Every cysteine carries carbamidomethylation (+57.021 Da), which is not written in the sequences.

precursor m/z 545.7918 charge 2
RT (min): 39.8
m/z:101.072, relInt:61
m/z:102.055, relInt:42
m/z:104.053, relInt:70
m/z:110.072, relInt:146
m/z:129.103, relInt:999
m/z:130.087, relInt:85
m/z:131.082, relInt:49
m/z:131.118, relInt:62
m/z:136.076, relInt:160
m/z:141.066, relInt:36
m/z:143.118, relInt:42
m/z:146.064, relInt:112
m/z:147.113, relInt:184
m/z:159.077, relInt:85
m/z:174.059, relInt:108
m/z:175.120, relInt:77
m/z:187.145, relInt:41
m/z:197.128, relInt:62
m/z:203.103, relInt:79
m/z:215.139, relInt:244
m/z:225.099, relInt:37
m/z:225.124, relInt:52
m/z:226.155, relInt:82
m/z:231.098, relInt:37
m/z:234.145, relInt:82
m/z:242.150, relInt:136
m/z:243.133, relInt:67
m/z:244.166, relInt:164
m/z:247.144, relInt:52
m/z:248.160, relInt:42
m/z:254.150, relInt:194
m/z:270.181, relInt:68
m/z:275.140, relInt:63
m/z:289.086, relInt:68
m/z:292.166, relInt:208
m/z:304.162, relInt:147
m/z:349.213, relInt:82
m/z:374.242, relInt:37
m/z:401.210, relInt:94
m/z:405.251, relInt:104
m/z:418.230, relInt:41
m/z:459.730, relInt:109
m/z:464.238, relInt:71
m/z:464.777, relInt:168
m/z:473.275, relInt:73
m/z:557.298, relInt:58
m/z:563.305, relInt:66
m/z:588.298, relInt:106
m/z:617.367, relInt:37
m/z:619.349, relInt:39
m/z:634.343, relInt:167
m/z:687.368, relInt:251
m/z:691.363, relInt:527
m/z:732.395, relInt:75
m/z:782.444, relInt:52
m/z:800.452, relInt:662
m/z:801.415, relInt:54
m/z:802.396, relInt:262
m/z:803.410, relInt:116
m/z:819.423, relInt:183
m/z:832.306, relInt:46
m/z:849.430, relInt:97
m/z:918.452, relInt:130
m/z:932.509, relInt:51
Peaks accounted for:
147.11,y1 +K
248.16,y2 +T
349.21,y3 +T
464.24,y4 +D
634.34,y6 +GL
691.36,y7 +G
819.42,y8 +Q
932.51,y9 +I
159.08,b2 +GT
129.10,y1-H2O
130.09,y1-NH3
801.42,y8-H2O
802.40,y8-NH3
401.21,y8-H2O++
141.07,b2-H2O
254.15,b3-H2O
131.08,a2
244.17,a3
101.07,immonium Q
Best hit: GTIQGGLDTTK
Est. probability: 0.99
Also possible: -
Modified residues: none
Theoretical neutral mass: 1089.5666 Da
Source protein: Perilipin-4 (Plin4, O88492)
Organism: Mus musculus
Precursor neutral mass: 1089.569 Da
Residues whose order the peaks leave open: G1-T2, G6-L7

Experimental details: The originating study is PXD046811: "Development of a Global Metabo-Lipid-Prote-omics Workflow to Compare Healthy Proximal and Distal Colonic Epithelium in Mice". The sample was prepared from Mus musculus. The proteins had been digested by trypsin. Data were collected with HCD fragmentation on Q Exactive HF-X.